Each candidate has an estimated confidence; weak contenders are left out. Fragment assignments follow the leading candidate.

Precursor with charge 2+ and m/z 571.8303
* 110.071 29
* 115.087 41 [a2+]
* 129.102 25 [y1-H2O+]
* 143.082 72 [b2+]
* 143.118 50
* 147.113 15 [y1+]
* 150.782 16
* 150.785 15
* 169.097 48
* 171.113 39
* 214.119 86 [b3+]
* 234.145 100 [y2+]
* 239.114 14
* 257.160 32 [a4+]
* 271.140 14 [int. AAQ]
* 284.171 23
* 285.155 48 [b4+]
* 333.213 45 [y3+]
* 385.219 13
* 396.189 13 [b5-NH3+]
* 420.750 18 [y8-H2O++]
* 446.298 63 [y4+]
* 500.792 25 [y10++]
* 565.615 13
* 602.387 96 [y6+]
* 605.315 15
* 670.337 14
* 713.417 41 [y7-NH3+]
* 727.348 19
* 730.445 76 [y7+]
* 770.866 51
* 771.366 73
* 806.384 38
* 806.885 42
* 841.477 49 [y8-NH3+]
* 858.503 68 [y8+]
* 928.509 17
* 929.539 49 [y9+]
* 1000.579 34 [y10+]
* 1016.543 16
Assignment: AAAAQQGVLVSK
Confidence: 0.99
Next best: none in contention
PTMs: none | Formula: C49H87N15O16 | Intensity explained: 65% | Bond coverage: 9 of 11 | Measured neutral mass: 1141.646 Da

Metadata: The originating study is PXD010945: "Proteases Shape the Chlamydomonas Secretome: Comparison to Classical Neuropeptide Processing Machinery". The sample comes from Chlamydomonas reinhardtii. Sample conditions: material: soluble secretome of mating gametes; extract: SDS-PAGE gel slice, tryptic digest. Cleaved with trypsin. Note that the instrument was Orbitrap Fusion.